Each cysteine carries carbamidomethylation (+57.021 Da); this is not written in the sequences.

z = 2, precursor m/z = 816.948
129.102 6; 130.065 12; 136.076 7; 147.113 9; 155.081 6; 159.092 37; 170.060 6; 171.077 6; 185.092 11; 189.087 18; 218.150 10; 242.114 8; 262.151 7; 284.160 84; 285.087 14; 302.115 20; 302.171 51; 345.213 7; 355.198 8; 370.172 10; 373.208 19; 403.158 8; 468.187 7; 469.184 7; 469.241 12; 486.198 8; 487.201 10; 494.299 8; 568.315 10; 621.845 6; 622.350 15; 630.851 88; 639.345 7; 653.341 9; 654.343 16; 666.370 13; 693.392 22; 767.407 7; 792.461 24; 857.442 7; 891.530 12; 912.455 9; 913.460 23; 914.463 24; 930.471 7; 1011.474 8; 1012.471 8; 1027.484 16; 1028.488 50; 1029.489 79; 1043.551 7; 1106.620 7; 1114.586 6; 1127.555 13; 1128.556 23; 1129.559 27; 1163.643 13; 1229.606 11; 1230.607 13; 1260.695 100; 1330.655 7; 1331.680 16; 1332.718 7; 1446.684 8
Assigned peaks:
147.11 → y1 +K
218.15 → y2 +A
494.30 → y4 +YL
622.35 → y5 +Q
693.39 → y6 +A
792.46 → y7 +V
891.53 → y8 +V
1106.62 → y10 +SQ
1163.64 → y11 +G
1260.70 → y12 +P
630.85 → y12++
666.37 → y13++ +A
189.09 → b2 +TS
302.17 → b3 +L
373.21 → b4 +A
129.10 → y1-H2O
621.85 → y12-H2O++
171.08 → b2-H2O
284.16 → b3-H2O
355.20 → b4-H2O
345.21 → a4
155.08 → int(PG)
242.11 → int(PGS)
370.17 → int(PGSQ)
469.24 → int(PGSQV)
136.08 → imm(Y)
Rank 1: TSLAPGSQVVAQYLAK
Reliability: 0.99
PTMs: none
Elemental formula: C73H121N19O23
Theoretical neutral mass: 1631.8883 Da
Matched intensity: 50%
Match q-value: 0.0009
Source protein: Aconitate hydratase (acnA, A0ABX6EJ83)
Position in protein: 472-487
Neutral mass: 1631.881 Da

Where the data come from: The sample comes from Methylocystis hydrogenophila. Sample details: strain: SC2; material: cells. Enzyme: trypsin. Acquisition instrument: Q Exactive.